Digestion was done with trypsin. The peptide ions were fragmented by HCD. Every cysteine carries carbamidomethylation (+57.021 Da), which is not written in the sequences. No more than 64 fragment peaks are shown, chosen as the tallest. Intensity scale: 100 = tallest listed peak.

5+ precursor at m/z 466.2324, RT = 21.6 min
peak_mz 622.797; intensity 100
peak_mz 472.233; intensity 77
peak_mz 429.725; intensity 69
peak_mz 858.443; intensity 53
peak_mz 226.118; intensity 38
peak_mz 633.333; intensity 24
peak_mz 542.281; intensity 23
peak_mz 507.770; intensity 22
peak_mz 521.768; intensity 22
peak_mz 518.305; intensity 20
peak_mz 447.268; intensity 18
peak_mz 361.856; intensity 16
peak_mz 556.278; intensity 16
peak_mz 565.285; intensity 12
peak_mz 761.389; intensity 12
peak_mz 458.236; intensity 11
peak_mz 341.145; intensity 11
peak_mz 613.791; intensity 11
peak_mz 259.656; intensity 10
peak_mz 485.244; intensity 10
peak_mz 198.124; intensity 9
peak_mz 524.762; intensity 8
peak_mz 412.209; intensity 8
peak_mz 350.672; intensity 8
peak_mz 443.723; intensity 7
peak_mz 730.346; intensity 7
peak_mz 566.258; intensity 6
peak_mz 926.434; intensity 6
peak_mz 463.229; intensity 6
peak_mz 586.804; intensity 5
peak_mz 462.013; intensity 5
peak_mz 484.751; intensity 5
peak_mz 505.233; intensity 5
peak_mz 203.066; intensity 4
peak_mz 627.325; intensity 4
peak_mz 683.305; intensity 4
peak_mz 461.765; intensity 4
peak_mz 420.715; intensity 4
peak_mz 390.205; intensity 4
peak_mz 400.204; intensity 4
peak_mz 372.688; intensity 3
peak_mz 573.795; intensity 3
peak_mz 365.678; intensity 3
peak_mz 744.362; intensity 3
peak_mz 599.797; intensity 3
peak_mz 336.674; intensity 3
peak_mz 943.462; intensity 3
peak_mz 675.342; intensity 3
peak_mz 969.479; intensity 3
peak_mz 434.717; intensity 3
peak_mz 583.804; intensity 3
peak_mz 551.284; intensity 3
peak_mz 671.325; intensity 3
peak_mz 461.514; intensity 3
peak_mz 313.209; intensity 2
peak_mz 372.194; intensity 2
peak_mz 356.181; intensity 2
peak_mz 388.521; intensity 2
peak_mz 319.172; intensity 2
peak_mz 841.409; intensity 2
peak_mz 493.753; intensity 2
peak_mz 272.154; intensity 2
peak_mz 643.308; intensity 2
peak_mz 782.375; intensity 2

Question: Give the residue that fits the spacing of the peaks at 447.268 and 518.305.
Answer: A difference of 71.037 is observed; it matches alanine (A), residue mass 71.037.

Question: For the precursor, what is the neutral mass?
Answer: It comes to 2326.126 Da, via (m/z − 1.00728) × 5.

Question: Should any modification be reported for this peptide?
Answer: No modification to report.

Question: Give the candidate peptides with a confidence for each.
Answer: RREEEVSGVSDPQPQDAGSRK (confidence 0.99)

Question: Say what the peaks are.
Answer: 622.80 is b11++, 472.23 is b8++, 429.73 is y8++, 858.44 is y8, 226.12 is int(PQ), 633.33 is y6, 542.28 is y10++, 521.77 is b9++, 518.31 is y5, 447.27 is y4, 361.86 is y10+++, 556.28 is b10-H2O++, 565.29 is b10++, 761.39 is y7, 341.15 is int(DPQ), 613.79 is b11-H2O++, 259.66 is y5++, 485.24 is y9-NH3++, 198.12 is int(PQ-CO), 350.67 is b5++, 443.72 is b7++, 566.26 is int(PQPQD), 926.43 is b8-NH3, 463.23 is b8-H2O++, 484.75 is y9-H2O++, 203.07 is int(SD), 683.31 is b5-NH3, 400.20 is b6++, 372.69 is y7-NH3++, 744.36 is y7-NH3, 599.80 is y11++, 943.46 is b8, 969.48 is y9-NH3, 434.72 is b7-H2O++, 671.33 is b12++, 313.21 is b2, 372.19 is y7-H2O++, 841.41 is y8-NH3, 493.75 is y9++, 643.31 is y12++, 782.38 is b6-NH3